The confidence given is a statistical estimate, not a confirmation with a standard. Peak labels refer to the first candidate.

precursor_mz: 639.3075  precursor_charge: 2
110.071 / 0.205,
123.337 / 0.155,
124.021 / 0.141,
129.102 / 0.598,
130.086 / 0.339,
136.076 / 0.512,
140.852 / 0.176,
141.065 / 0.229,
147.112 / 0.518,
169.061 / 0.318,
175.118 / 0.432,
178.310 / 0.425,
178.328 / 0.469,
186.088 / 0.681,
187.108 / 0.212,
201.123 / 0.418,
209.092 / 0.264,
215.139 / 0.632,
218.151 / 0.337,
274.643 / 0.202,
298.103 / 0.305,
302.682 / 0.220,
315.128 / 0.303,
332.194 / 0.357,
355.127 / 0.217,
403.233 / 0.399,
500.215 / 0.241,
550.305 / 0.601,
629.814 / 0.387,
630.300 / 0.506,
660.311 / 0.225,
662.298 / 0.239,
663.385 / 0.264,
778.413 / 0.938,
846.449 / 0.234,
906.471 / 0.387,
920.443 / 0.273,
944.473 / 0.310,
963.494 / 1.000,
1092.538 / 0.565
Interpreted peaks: 147.112 -> y1 +K, 218.151 -> y2 +A, 332.194 -> y3 +N, 403.233 -> y4 +A, 550.305 -> y5 +F, 663.385 -> y6 +L, 778.413 -> y7 +D, 906.471 -> y8 +Q, 963.494 -> y9 +G, 1092.538 -> y10 +E, 186.088 -> b2 +AN, 315.128 -> b3 +E, 500.215 -> b5 +GQ, 129.102 -> y1-H2O, 130.086 -> y1-NH3, 201.123 -> y2-NH3, 169.061 -> b2-NH3, 298.103 -> b3-NH3, 355.127 -> b4-NH3
What it could be:
1. ANEGQDLFANAK 0.99
Modifications: none
Theoretical neutral mass: 1276.6048 Da
Precursor mass error: -3.4 ppm
Explained intensity: 58%
Backbone bonds with an ion: 10 of 11
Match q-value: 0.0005
From protein: BY PROTMAP: gi|472583004|gb|EMS20666.1| Hyaluronan/mRNA-binding protein [Rhodosporidium toruloides NP11] gi|647396661|emb|CDR39100.1| RHTO0S04e01288g1_1 [Rhodosporidium toruloides] (FGENESH: predicted gene_9.307, A0A0K3CKW4)
Precursor neutral mass: 1276.600 Da
Order not fixed by the main ion series: A1-N2

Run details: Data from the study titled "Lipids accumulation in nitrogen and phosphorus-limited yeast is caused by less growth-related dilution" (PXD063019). Organisms in this study: Yarrowia lipolytica and Rhodotorula toruloides. Sample details: strain: IFO0880; material: cells; method: label-free data-dependent acquisition, Orbitrap Fusion Lumos. enzyme=trypsin. Fragmentation method: HCD.